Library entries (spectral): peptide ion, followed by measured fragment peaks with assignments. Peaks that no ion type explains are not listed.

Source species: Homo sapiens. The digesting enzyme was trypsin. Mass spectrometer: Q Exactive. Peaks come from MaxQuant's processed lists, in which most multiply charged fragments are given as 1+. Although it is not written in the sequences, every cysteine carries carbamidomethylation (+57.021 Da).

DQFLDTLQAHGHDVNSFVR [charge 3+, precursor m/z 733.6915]
{120.0820, 1000} = imm F
{175.1205, 386} = y1+
{201.1247, 130} = internal LD-CO
{207.1145, 146} = internal SF-CO
{209.1056, 84} = internal AH
{215.1403, 79} = internal TL
{216.0988, 102} = a2+
{226.0844, 127} = b2-H2O+
{227.0681, 241} = b2-NH3+
{229.1205, 114} = internal LD
{233.1666, 137} = internal FL-CO
{235.1092, 83} = internal SF
{242.1526, 100} = internal LQ
{244.0945, 861} = b2+
{261.1608, 122} = internal FL
{312.1570, 143} = internal LDT-H2O
{330.1707, 134} = internal LDT
{391.1627, 179} = b3+
{458.2272, 83} = internal DTLQ
{721.4057, 321} = y6+
{836.4330, 248} = y7+
{973.4935, 420} = y8+
{1030.5142, 813} = y9+
{1167.5757, 773} = y10+
{1238.6134, 475} = y11+
{1479.7607, 135} = y13+
{1580.8052, 192} = y14+
{1695.8340, 233} = y15+
{1808.9250, 191} = y16+
{1955.9911, 92} = y17+
Probability correct: 0.99